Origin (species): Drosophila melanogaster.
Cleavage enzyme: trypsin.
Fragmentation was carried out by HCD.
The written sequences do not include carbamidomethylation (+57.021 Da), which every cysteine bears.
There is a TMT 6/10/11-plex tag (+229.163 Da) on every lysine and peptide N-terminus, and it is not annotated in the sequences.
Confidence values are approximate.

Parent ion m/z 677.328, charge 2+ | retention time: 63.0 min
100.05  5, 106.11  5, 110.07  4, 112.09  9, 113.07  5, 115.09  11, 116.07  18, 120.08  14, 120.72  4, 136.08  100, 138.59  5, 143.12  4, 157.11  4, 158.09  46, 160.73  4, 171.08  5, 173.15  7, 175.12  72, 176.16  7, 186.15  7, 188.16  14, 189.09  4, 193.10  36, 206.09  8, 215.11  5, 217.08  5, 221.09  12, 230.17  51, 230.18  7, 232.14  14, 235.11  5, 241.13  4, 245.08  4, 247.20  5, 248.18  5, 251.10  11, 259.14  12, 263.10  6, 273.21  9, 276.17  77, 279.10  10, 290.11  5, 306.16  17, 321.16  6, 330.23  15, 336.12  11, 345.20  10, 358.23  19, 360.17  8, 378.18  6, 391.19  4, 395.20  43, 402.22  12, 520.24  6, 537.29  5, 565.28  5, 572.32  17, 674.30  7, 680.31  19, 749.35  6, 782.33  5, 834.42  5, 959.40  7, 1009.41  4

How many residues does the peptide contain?
Its length is 9 residues.

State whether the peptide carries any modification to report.
No modification to report.

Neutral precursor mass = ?
1352.641 Da, found by subtracting 1.00728 from the m/z and multiplying the difference by 2.

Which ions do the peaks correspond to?
| m/z | ion |
|---|---|
| 175.12 | y1 +R |
| 276.17 | y2 +T |
| 391.19 | y3 +D |
| 520.24 | y4 +E |
| 782.33 | y6 +FD |
| 358.23 | b1 +Q |
| 572.32 | b3 +VD |
| 834.42 | b5 +FD |
| 157.11 | y1-H2O |
| 158.09 | y1-NH3 |
| 259.14 | y2-NH3 |
| 330.23 | a1 |
| 112.09 | imm R-NH3 |
| 120.08 | imm F |
| 230.17 | cleaved tag |

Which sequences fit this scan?
QVDFDEDTR (confidence 0.99)

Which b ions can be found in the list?
b1, b3 and b5.

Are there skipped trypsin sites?
Missed sites: 0.

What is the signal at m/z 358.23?
The signal at m/z 358.23 is annotated b1: the first residue (Q), charge 1+.